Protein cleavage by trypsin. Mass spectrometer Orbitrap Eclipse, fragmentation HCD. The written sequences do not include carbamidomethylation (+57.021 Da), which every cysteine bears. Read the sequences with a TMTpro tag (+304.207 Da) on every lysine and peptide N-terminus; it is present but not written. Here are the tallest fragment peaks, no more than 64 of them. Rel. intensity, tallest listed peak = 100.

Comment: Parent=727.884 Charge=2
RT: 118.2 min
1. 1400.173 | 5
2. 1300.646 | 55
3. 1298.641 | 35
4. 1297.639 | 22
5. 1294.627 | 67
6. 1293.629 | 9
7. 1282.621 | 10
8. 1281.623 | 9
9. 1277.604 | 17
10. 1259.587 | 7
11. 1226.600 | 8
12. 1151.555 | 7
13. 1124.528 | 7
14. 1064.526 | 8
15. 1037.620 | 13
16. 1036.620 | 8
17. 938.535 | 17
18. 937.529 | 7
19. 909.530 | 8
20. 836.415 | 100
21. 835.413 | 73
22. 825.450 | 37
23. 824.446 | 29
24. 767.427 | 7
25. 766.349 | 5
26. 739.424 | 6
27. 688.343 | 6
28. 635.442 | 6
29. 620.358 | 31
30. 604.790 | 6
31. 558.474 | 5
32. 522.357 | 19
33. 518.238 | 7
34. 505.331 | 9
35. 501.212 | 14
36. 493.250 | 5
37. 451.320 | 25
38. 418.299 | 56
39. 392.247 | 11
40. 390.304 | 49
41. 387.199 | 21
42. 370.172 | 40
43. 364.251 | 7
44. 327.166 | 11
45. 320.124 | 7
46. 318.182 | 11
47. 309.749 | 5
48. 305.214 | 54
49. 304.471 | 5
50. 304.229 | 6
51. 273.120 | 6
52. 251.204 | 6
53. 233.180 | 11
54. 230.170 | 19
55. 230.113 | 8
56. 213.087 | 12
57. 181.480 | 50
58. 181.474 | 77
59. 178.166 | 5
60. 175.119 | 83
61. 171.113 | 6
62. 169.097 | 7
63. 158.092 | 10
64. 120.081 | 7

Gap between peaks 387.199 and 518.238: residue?
The gap is 131.039, which matches methionine (M), residue mass 131.040.

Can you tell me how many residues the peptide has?
Residue count: 10.

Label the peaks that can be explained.
F immonium = 120.081 | y1-NH3 = 158.092 | y1 = 175.119 | y2-NH3 = 273.120 | cleaved tag = 305.214 | FGI internal = 318.182 | DFG internal = 320.124 | a1 = 364.251 | y3-NH3 = 370.172 | y3 = 387.199 | b1 = 392.247 | y4-NH3 = 501.212 | b2 = 505.331 | y4 = 518.238 | b3 = 620.358 | y6 = 688.343 | b4 = 767.427 | b5 = 824.446 | y7 = 835.413 | a6 = 909.530 | b6 = 937.529

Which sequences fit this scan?
SLDFGIMPDR (confidence 0.99)

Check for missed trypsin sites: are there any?
Missed sites: 0.

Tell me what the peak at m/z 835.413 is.
m/z: 835.413 | Ion: y7 | Description: the last 7 residues (FGIMPDR), charge 1+

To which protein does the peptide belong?
UV radiation resistance-associated gene protein (UVRAG, Q9P2Y5, Homo sapiens), residues 96 to 105; it is shared, with other genes numbering 2.